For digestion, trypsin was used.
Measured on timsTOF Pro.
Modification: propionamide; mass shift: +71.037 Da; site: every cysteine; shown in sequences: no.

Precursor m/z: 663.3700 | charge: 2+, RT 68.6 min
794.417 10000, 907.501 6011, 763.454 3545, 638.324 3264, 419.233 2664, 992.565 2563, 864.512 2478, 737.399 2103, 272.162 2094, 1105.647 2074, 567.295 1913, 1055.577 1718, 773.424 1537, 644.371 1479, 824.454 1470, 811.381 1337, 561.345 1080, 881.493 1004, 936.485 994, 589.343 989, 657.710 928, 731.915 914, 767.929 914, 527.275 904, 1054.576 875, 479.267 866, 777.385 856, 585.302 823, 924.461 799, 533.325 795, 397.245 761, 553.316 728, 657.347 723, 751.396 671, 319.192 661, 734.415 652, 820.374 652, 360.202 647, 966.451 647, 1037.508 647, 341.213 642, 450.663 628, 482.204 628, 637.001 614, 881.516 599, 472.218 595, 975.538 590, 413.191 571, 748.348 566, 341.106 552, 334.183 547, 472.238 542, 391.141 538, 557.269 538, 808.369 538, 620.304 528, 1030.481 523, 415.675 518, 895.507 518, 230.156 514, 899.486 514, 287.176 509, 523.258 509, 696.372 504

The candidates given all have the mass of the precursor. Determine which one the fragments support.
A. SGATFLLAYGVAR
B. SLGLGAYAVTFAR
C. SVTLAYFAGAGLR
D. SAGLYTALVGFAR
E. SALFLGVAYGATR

Option E. Matched ions (b and y): 0 for A, 0 for B, 0 for C, 0 for D and 9 for E.

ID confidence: confident, 99%
Peak annotations:
567.295: y5
638.324: y6
737.399: y7
794.417: y8
907.501: y9
1054.576: y10
272.162: b3
419.233: b4
589.343: b6
620.304: y6-H2O
360.202: y7-H2O(2+)
777.385: y8-NH3
561.345: a6